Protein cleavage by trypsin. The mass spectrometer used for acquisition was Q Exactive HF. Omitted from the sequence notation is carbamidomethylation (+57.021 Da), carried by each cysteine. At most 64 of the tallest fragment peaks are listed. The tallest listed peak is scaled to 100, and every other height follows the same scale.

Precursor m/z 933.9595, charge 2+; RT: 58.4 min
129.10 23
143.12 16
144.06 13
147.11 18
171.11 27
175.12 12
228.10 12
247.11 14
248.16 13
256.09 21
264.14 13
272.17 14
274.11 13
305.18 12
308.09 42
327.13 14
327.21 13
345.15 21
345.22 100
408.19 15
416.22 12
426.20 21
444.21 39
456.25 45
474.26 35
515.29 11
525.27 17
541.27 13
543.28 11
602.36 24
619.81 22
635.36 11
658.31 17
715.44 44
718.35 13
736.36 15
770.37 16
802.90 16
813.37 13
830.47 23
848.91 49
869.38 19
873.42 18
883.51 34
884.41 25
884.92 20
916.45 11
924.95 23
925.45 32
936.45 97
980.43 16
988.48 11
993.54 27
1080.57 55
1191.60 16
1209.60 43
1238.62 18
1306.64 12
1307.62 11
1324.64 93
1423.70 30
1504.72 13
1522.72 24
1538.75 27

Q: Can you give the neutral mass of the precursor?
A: 1865.904 Da, from (m/z − 1.00728) × 2.

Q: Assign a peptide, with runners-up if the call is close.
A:
#1 VAGTDVDESYDLKEPTK (0.99)

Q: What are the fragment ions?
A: {"y1-H2O": 129.10, "a2": 143.12, "y1": 147.11, "b2": 171.11, "y2": 248.16, "internal GTD-H2O": 256.09, "internal GTD": 274.11, "y3-H2O": 327.21, "y3": 345.22, "a5": 416.22, "b5-H2O": 426.20, "b5": 444.21, "y4-H2O": 456.25, "y4": 474.26, "a6": 515.29, "b6-H2O": 525.27, "b6": 543.28, "y5": 602.36, "b7": 658.31, "y6": 715.44, "y7": 830.47, "y15^2": 848.91, "precursor-H2O^2": 924.95, "precursor-NH3^2": 925.45, "y8": 993.54, "y9": 1080.57, "y10-H2O": 1191.60, "y10": 1209.60, "y11-H2O": 1306.64, "y11-NH3": 1307.62, "y11": 1324.64, "y12": 1423.70, "b14": 1522.72, "y13": 1538.75}

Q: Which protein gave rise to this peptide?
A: TEP1-F (A0A4D5RH81, Ixodes scapularis), residues 1300 to 1316; number of other genes with the same peptide: 1.

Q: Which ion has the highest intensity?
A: m/z 345.22 is assigned as y3, that is, the last 3 residues (PTK), charge 1+.

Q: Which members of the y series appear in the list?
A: y1, y2, y3, y4, y5, y6, y7, y8, y9, y10, y11, y12, y13 and y15.

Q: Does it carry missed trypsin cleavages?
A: missed=1; after K13.